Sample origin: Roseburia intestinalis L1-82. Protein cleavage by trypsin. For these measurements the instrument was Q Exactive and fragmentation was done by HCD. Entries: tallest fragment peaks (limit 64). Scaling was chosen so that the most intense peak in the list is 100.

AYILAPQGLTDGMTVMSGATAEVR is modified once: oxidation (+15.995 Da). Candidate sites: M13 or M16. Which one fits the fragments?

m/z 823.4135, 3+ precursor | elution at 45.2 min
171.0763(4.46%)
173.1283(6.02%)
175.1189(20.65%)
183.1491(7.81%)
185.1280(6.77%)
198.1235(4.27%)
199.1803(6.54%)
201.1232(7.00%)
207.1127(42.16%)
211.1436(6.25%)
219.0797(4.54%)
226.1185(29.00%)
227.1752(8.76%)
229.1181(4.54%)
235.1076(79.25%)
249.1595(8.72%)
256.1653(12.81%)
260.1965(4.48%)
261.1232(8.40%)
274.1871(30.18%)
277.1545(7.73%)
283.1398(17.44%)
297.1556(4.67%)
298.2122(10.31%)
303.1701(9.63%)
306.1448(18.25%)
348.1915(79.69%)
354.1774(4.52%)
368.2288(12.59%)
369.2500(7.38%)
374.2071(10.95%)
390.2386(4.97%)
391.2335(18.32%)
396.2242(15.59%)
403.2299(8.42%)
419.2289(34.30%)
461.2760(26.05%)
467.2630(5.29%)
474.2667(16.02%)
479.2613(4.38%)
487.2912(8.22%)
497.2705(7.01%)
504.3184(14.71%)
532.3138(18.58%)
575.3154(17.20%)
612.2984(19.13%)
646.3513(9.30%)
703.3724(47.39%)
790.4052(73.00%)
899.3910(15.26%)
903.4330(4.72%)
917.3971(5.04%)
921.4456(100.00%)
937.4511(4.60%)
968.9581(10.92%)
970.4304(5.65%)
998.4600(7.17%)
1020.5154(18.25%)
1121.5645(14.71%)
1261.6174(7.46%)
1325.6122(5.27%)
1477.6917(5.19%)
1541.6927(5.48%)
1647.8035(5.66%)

With the modification at M13, the peptide reads AYILAPQGLTDGM(ox)TVMSGATAEVR. y9 at 921.4456, y10 at 1020.5154 and y11 at 1121.5645: consistent with M13, not with M16.

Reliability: 99%
Peak identities:
ion	m/z
y1	175.1189
y2	274.1871
y3	403.2299
y4	474.2667
y5	575.3154
y6	646.3513
y7	703.3724
y8	790.4052
y9	921.4456
y10	1020.5154
y11	1121.5645
y13	1325.6122
y15	1541.6927
y19++	968.9581
b2	235.1076
b3	348.1915
b4	461.2760
b5	532.3138
y9-H2O	903.4330
y13-CH4SO	1261.6174
y15-CH4SO	1477.6917
y17-CH4SO	1647.8035
a2	207.1127
a5	504.3184
int TV-CO	173.1283
int LA	185.1280
int PQ-CO	198.1235
int IL-CO	199.1803
int TV	201.1232
int MS	219.0797
int PQ	226.1185
int IL	227.1752
int EV	229.1181
int YI-CO	249.1595
int YI	277.1545
int PQG	283.1398
int APQ	297.1556
int ILA	298.2122
int APQG	354.1774
int YIL	390.2386
int PQGL	396.2242
int PQGLT	497.2705
int PQGLTD	612.2984